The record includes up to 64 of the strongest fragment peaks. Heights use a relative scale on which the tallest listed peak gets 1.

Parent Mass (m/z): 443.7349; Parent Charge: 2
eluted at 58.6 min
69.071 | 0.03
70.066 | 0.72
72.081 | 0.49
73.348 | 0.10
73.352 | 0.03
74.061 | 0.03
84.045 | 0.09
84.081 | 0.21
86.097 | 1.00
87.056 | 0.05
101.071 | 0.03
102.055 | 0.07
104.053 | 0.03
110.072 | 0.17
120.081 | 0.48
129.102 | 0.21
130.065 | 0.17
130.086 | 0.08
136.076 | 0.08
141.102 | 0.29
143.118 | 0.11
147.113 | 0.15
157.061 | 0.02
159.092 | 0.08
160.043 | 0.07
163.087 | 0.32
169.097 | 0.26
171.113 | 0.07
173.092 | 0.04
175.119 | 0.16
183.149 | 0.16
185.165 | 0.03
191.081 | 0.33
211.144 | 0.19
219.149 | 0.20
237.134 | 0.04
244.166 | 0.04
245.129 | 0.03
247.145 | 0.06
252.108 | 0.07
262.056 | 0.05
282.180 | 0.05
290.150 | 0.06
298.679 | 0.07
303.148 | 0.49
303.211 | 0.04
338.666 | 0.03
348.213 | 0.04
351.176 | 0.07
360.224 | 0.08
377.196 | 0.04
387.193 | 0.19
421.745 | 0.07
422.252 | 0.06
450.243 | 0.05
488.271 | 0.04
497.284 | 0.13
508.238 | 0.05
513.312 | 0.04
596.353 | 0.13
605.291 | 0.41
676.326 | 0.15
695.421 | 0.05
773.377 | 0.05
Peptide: LPAPMMAR
Estimated confidence: 99%
Formula: C38H67N11O9S2
Calculated mass: 885.4565 Da
Precursor error: -1.4 ppm
Share of listed intensity explained: 46%
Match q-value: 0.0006
Organism: Nematostella vectensis
Measured neutral mass: 885.455 Da
Order taken from the database: M6-A7
Explained peaks: 86.097 (immonium L/I), 70.066 (immonium P), 303.148 (y5 2+), 605.291 (y5), 141.102 (int PA-CO), 169.097 (int PA), 387.193 (y7 2+), 211.144 (b2), 183.149 (a2), 175.119 (y1), 676.326 (y6), 773.377 (y7), 508.238 (y4), 282.180 (b3), 377.196 (y3), 104.053 (immonium M), 338.666 (y6 2+)

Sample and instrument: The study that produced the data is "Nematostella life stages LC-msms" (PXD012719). Taxon: Nematostella vectensis. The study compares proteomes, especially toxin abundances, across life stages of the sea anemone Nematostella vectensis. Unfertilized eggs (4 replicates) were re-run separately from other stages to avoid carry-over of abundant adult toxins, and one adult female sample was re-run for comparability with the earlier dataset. Peptides were produced with trypsin as the protease. Note that the data were acquired on Q Exactive with HCD fragmentation.